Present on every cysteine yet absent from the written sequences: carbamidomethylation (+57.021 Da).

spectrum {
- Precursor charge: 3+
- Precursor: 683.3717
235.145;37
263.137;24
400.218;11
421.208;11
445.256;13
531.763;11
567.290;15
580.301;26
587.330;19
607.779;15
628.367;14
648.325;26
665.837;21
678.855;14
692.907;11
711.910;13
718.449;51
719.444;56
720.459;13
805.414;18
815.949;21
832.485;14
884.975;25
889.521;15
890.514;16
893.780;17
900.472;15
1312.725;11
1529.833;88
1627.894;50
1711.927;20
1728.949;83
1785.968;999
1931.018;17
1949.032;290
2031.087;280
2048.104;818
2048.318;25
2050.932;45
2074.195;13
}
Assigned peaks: y5 718.449; y6 832.485; y7 889.521; y7²⁺ 445.256; y13 1627.894; y14 1728.949; y15 1785.968; y16 1949.032; b2 263.137; b4 421.208; b10²⁺ 580.301; b12²⁺ 665.837; y14-NH3 1711.927; y15-NH3²⁺ 884.975; y16-H2O 1931.018; a2 235.145; prec 2048.104
Hits:
1) VYGTVFHINQGNPFK[hydroxyisobutyryl]LK: 0.35
2) anything else: 0.65
Observed mass: 2047.093 Da

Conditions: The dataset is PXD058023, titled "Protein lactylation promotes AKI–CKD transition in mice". The origin of the sample is Mus musculus. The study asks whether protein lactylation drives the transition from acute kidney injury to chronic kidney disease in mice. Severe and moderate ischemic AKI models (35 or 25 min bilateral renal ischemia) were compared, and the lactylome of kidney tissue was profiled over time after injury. The sample: material: kidney. Proteolysis was carried out with trypsin. MS/MS acquired on timsTOF Pro. Where isotope peaks gave a fragment's charge, it was converted to its singly charged m/z.